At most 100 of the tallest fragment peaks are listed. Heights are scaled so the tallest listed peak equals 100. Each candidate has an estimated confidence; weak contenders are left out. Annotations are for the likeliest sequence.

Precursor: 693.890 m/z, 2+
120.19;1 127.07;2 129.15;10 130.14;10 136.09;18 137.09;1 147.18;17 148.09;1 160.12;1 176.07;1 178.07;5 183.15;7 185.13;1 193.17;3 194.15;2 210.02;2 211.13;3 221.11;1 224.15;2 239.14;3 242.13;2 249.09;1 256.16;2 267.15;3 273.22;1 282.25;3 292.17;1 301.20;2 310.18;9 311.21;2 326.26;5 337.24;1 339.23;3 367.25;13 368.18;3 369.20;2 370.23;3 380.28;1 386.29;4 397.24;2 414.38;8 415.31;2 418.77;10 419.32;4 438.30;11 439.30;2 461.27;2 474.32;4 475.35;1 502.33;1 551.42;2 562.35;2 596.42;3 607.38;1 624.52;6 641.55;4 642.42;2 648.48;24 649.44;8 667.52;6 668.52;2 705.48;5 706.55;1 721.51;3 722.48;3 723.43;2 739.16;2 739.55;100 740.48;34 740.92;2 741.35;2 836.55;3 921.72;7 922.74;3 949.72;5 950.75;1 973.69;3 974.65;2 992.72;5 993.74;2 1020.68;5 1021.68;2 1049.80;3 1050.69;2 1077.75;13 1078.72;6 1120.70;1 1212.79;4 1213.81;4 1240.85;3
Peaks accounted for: 129.15 (y(1)-H2O); 147.18 (y(1)); 418.77 (b(7) 2+); 438.30 (y(4)); 551.42 (y(5)); 648.48 (y(6)); 649.44 (y(6) 13C); 721.51 (b(6)-H2O); 722.48 (b(6)-NH3); 723.43 (b(6)-NH3 13C); 739.55 (b(6)); 740.48 (b(6) 13C); 836.55 (b(7)); 949.72 (b(8)); 950.75 (b(8) 13C); 1212.79 (a(11)); 1240.85 (b(11))
Proposed sequence: [+57.0215]-RSRPGQPLHGPK
Estimated confidence: 35%

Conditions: Enzyme: trypsin. Dissociation method: HCD. The fragment scans are low resolution (about ±0.5 m/z).